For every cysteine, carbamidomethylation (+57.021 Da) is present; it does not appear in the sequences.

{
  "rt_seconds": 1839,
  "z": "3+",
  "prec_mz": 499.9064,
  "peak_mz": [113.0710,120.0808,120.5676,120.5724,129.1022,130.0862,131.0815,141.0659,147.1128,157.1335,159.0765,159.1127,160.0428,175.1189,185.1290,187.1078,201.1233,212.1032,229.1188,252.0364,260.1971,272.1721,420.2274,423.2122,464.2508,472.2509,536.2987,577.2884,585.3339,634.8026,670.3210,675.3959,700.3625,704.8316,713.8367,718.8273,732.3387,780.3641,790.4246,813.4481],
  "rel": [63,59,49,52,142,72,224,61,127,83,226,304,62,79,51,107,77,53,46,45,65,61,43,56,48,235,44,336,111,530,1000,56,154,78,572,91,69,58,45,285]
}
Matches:
- ASADSM[Dioxidation]IDRVCIK (85%)
- none of these (15%)
PTMs: dioxidation on M6
Formula: C59H104N18O23S2
Monoisotopic mass: 1496.6963 Da
Error: +0.7 ppm
Explained intensity: 63%
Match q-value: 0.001
Observed mass: 1496.697 Da
Order not fixed by the main ion series: S5-I7, R9-V10
Fragment matches:
147.1128,y1
260.1971,y2
420.2274,y3
675.3959,y5
790.4246,y6
577.2884,y9²⁺
634.8026,y10²⁺
670.3210,y11²⁺
713.8367,y12²⁺
159.0765,b2
129.1022,y1-H2O
130.0862,y1-NH3
704.8316,y12-H2O²⁺
141.0659,b2-H2O
212.1032,b3-H2O
131.0815,a2
201.1233,ID-CO internal
229.1188,ID internal

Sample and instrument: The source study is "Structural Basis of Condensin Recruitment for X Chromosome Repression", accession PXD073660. In terms of species, the sample is from Caenorhabditis elegans. Conditions of this sample: treatment: BS3 cross-linking; dose: 0.5 mM BS3; extract: in-gel trypsin digest of cross-linked bands. The peptides come from proteins digested with trypsin. The instrument used was Orbitrap Ascend.